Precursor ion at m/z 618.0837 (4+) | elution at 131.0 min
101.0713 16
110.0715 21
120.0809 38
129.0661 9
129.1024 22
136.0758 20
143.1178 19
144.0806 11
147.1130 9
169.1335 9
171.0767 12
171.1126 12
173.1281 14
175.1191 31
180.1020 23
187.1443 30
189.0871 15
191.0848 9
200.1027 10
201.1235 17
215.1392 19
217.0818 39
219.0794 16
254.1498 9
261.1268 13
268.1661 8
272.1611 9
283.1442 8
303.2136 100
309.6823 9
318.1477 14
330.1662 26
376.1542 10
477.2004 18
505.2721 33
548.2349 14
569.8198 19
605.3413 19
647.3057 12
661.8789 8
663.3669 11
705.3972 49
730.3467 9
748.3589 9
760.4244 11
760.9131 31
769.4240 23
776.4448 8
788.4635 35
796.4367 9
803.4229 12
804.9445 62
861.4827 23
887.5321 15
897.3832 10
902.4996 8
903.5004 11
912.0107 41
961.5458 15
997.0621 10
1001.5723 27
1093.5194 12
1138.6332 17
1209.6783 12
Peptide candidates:
1) TDLM[+15.9949]AVTLAQSLAHNVGIISDKR (confident, 99%)
Formula: C105H181N31O35S | Monoisotopic mass: 2468.3057 Da | Precursor error: -0.0 ppm | Bond coverage: 19 of 22 | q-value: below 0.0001 | Measured neutral mass: 2468.306 Da
Annotation: immonium Q at 101.0713, immonium H at 110.0715, int AV-CO at 143.1178, int AV at 171.1126, int VT-CO at 173.1281, y_1 at 175.1191, int TL-CO at 187.1443, a_2 at 189.0871, int M[+15.9949]A-CO at 191.0848, int AQ at 200.1027, int VT at 201.1235, int TL at 215.1392, b_2 at 217.0818, int M[+15.9949]A at 219.0794, int AVT-H2O at 254.1498, int LM[+15.9949] at 261.1268, int AVT at 272.1611, y_2 at 303.2136, y_5 2+ at 309.6823, int M[+15.9949]AV at 318.1477, b_3 at 330.1662, int DLM[+15.9949] at 376.1542, b_4 at 477.2004, y_4 at 505.2721, b_5 at 548.2349, y_10 2+ at 569.8198, y_11 2+ at 605.3413, b_6 at 647.3057, y_12 2+ at 661.8789, y_13 2+ at 705.3972, b_7-H2O at 730.3467, b_7 at 748.3589, y_14-H2O 2+ at 760.4244, y_14-NH3 2+ at 760.9131, y_14 2+ at 769.4240, y_7 at 788.4635, y_15-NH3 2+ at 796.4367, y_15 2+ at 804.9445, y_16 2+ at 861.4827, y_8 at 887.5321, y_17-NH3 2+ at 903.5004, y_17 2+ at 912.0107, y_18 2+ at 961.5458, y_19 2+ at 997.0621, y_9 at 1001.5723, y_10 at 1138.6332, y_11 at 1209.6783

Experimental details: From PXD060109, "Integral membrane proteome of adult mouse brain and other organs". The origin of the sample is Mus musculus. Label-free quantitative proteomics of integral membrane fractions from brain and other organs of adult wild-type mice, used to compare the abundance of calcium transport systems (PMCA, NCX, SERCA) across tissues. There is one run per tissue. Conditions of this sample: genotype: wild type; material: forebrain; extract: integral membrane fraction (carbonate-extracted); time: adult. Cleavage enzyme: trypsin.